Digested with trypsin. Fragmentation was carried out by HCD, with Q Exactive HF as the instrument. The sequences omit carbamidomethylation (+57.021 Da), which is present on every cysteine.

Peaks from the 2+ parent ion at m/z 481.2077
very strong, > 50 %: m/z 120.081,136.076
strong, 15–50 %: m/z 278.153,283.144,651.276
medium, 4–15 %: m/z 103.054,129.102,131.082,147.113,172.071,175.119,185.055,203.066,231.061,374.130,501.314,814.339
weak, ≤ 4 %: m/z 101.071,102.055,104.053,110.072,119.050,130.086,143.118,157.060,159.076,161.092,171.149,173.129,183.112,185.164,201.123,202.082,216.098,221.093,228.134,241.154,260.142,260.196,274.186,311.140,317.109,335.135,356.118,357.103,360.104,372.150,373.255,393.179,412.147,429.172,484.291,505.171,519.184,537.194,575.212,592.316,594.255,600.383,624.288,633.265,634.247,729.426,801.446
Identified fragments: {"y1 +K": 147.113, "y2 +M": 278.153, "y3 +D": 393.179, "y5 +NS": 594.255, "y6 +G": 651.276, "y7 +Y": 814.339, "b2 +FY": 311.140, "y1-H2O": 129.102, "y1-NH3": 130.086, "y2-H2O": 260.142, "y6-H2O": 633.265, "y6-NH3": 634.247, "a2": 283.144, "GN internal": 172.071, "SD-H2O internal": 185.055, "NS internal": 202.082, "SD internal": 203.066, "YG internal": 221.093, "NSD internal": 317.109, "YGN internal": 335.135, "GNSD internal": 374.130, "imm(M)": 104.053, "imm(F)": 120.081, "imm(Y)": 136.076}
Candidate: FYGNSDMK (0.99)
Modified residues: none; Elemental formula: C42H60N10O14S; Theoretical neutral mass: 960.4011 Da; Mass error: -0.3 ppm; Share of listed intensity explained: 78%; Backbone bonds with an ion: 6 of 7; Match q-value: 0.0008; Measured neutral mass: 960.401 Da; Order not shown by the fragments: N4-S5